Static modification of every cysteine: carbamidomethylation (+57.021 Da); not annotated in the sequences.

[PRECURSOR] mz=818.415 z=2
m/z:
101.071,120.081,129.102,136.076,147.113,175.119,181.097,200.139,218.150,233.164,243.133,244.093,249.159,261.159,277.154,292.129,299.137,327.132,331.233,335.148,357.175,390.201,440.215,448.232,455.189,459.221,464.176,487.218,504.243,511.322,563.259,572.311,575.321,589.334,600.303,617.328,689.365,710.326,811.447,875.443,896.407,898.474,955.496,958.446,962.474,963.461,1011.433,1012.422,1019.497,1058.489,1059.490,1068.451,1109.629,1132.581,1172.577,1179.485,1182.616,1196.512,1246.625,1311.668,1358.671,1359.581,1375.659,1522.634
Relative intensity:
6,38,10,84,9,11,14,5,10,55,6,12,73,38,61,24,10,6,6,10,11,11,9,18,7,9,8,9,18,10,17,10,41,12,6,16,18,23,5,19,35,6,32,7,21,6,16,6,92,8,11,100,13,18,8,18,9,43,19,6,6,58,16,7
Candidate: FLENLGSWNPM(+15.99)LAK (0.99)
Modifications: oxidation on M11
Monoisotopic mass: 1634.8127 Da
Matched intensity: 42%
Bond coverage: 11 of 13
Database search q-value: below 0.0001
Measured neutral mass: 1634.815 Da
Stretches of unproven order: F1-L2, P10-M11
What each peak is:
imm. F: 120.081
y1-H2O: 129.102
y1: 147.113
y2-H2O: 200.139
y2: 218.150
a2: 233.164
b2: 261.159
y3: 331.233
int. LEN: 357.175
b3: 390.201
b4-NH3: 487.218
b4: 504.243
y5-CH4SO: 511.322
y5: 575.321
a5: 589.334
b5-NH3: 600.303
b5: 617.328
y6: 689.365
y7-CH4SO: 811.447
y7: 875.443
y8-CH4SO: 898.474
y9-CH4SO: 955.496
y8: 962.474
y9: 1019.497
y10: 1132.581
y11: 1246.625
y12-CH4SO: 1311.668
y12: 1375.659
Probable co-eluting peptide: IYYQGDWFDLCR [z=2] - y1 175.119, b2 277.154, y2 335.148, b3 440.215, y3 448.232, y4 563.259, y5 710.326, y6 896.407, y7 1011.433, y8 1068.451, y9 1196.512, y10 1359.581, y11 1522.634

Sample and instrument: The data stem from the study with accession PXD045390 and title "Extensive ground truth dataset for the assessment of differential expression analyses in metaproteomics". Enzyme: trypsin. Recorded with HCD fragmentation (instrument: Orbitrap Exploris 480).